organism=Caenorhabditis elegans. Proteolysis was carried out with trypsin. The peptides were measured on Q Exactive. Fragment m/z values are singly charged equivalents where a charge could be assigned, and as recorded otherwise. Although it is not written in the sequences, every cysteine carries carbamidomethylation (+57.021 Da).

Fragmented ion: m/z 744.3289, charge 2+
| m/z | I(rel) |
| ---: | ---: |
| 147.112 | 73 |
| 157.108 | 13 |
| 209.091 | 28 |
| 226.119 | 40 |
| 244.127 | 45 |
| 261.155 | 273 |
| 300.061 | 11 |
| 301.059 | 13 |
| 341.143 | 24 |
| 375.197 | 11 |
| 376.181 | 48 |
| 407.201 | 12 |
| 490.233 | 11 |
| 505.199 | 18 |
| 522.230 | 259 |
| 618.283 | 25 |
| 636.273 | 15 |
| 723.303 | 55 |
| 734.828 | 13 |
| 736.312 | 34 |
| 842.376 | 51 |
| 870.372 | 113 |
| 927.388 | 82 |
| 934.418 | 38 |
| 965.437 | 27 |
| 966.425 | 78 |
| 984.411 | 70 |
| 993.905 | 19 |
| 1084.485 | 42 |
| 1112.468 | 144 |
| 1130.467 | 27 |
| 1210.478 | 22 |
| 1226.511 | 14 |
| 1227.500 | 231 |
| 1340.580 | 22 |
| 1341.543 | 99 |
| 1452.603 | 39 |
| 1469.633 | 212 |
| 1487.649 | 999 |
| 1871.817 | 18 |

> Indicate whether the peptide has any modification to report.
Yes: deamidation on N12.

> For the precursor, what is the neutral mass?
It is 1486.643 Da, since (m/z − 1.00728) × 2 gives that value.

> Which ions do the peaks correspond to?
147.11,y1
244.13,y2-NH3
261.16,y2
376.18,y3
407.20,b3
505.20,b4-NH3
522.23,b4
618.28,y6
636.27,b6
723.30,b7
842.38,a8
870.37,b8
927.39,b9
966.43,y10
984.41,b10
1084.49,a11
1112.47,b11
1210.48,b12-NH3
1226.51,y12-H2O
1227.50,b12
1341.54,b13
1487.65,p

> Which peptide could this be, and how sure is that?
RSYDGGSFGGQN(+0.98)NK
Certainty: 0.99